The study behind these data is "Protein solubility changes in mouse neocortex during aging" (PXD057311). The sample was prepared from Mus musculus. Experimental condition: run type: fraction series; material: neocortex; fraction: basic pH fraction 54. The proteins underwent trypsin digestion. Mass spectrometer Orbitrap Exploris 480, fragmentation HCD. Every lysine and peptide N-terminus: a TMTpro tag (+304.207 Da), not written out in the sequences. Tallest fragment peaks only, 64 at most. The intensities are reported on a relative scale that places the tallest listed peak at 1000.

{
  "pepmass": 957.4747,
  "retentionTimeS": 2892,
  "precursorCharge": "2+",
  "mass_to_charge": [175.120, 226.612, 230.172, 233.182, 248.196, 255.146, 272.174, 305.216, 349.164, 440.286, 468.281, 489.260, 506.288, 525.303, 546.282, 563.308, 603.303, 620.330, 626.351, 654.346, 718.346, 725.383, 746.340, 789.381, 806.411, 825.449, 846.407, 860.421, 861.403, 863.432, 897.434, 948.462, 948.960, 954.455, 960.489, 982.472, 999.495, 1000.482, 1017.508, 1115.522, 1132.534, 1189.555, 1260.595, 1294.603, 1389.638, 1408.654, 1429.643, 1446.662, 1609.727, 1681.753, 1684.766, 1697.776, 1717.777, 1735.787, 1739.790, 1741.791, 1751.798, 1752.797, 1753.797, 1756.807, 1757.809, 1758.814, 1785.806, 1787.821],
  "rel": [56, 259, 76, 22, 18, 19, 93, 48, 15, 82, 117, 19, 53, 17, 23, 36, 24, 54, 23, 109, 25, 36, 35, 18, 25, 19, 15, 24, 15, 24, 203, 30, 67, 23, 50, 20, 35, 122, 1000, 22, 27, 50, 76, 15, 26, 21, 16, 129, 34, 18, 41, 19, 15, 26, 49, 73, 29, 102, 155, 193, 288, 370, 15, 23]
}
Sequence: YGEAGDGPGWGGPHPR
Confidence: near certain
Chemical formula: C79[13C]7H121N23[15N]2O25 | Theoretical neutral mass: 1912.9141 Da | Bonds covered: 14 of 15 | Taxon: Mus musculus | Residues whose order the peaks leave open: P13-H14
Peak assignments: 175.120 [y1], 272.174 [y2], 506.288 [y4], 563.308 [y5], 620.330 [y6], 806.411 [y7], 863.432 [y8], 960.489 [y9], 1017.508 [y10], 1132.534 [y11], 1189.555 [y12], 1260.595 [y13], 1389.638 [y14], 1446.662 [y15], 468.281 [b1], 525.303 [b2], 654.346 [b3], 725.383 [b4], 897.434 [b6], 954.455 [b7], 1294.603 [b10], 1408.654 [b12], 255.146 [y2-NH3], 489.260 [y4-NH3], 546.282 [y5-NH3], 603.303 [y6-NH3], 789.381 [y7-NH3], 846.407 [y8-NH3], 1000.482 [y10-NH3], 1429.643 [y15-NH3], 861.403 [b15-H2O²⁺], 440.286 [a1], 626.351 [a3], 948.462 [parent-H2O²⁺], 948.960 [parent-NH3²⁺], 349.164 [internal-GGPH], 305.216 [cleaved tag]